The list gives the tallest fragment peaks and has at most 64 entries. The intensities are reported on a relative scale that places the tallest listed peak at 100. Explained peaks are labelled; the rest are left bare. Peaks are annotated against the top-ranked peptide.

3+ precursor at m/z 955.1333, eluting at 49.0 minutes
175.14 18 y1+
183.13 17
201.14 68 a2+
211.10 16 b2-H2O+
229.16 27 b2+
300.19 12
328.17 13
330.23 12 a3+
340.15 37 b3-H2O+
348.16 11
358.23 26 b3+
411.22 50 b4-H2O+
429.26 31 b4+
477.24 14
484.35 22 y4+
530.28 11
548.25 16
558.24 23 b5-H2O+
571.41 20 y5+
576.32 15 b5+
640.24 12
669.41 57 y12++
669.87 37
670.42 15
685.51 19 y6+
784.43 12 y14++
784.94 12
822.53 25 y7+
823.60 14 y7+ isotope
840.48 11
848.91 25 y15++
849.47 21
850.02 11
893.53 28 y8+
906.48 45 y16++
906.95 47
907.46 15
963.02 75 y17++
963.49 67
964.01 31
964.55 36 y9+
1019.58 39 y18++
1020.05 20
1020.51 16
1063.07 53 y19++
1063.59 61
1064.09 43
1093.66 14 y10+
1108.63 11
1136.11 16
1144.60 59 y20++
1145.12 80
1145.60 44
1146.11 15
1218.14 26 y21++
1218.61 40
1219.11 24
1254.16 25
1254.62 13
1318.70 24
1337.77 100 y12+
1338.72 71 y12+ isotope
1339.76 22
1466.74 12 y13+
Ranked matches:
  EVEAFYSILDETEPFEAAHNSPLVR (confidence 99%)
Mods: none | Monoisotopic mass: 2862.3712 Da | Precursor mass error: +2.4 ppm | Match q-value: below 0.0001

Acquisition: The sample originates from Nitrosopumilus maritimus SCM1. Conditions of this sample: strain: SCM1; material: whole cells; medium: trace metal clean medium with 1 mM ammonia. The proteins were cleaved with trypsin. These spectra were measured on Orbitrap Fusion. Fragment tolerance: 0.5 m/z.